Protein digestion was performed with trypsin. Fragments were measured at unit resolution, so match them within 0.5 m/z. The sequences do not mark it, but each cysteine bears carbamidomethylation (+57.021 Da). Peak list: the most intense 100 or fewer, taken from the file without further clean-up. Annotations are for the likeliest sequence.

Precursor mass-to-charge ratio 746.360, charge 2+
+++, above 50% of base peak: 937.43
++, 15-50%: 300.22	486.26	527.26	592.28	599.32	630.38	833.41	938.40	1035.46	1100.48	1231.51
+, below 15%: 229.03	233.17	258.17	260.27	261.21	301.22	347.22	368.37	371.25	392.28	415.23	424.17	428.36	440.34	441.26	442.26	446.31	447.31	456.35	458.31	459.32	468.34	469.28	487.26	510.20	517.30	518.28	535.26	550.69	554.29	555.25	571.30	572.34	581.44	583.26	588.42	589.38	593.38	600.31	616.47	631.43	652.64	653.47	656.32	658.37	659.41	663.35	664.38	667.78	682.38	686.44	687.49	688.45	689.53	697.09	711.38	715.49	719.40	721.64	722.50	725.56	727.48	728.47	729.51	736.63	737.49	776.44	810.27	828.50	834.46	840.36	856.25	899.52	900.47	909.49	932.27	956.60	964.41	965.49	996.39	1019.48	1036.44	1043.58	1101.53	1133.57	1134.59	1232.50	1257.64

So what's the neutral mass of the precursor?
1490.705 Da. Working: subtract the proton mass 1.00728 from the m/z, then multiply by 2.

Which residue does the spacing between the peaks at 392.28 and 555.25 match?
Spacing 162.97 -> tyrosine (Y), residue mass 163.06.

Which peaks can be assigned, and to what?
233.17,a2
258.17,y2-H2O
261.21,b2
392.28,b3
527.26,a4
555.25,b4
583.26,y5
682.38,y6
810.27,b7
840.36,y8
909.49,b8
937.43,y9
938.40,y9 isotope
996.39,b9
1035.46,b10-H2O
1036.44,b10-H2O isotope
1100.48,y10
1101.53,y10 isotope
1231.51,y11
1232.50,y11 isotope

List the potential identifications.
FIMYPSAVSGYEK (99%)